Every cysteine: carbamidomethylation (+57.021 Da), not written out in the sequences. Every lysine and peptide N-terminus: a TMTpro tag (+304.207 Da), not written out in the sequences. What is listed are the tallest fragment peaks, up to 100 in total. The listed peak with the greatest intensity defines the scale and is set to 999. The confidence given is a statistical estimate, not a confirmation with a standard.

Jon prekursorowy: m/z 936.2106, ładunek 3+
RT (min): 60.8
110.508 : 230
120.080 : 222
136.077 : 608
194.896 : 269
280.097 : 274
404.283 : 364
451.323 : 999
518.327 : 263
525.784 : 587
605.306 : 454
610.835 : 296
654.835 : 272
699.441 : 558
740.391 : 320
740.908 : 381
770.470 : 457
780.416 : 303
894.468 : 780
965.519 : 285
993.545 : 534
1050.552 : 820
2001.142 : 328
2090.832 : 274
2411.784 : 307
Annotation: y1 +K at 451.323 | y3 +TF at 699.441 | y4 +A at 770.470 | b1 +V at 404.283 | b2 +N at 518.327 | b4 +FD at 780.416 | b5 +N at 894.468 | b6 +V at 993.545 | b7 +G at 1050.552 | Imm-F at 120.080 | Imm-Y at 136.077
Sequence: VNFDNVGLGYLSLLQVATFK (90%)
Modifications: only the fixed ones | Calculated monoisotopic mass: 2805.5926 Da | Matched intensity: 58% | Cleavages seen: 9 of 19 | Measured neutral mass: 2805.610 Da | Order not fixed by the main ion series: F3-D4, L8-V16, T18-F19

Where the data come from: Organism(s): Mus musculus. Sample conditions: material: medial prefrontal cortex. The enzyme used for digestion was trypsin. The instrument was Orbitrap Fusion Lumos.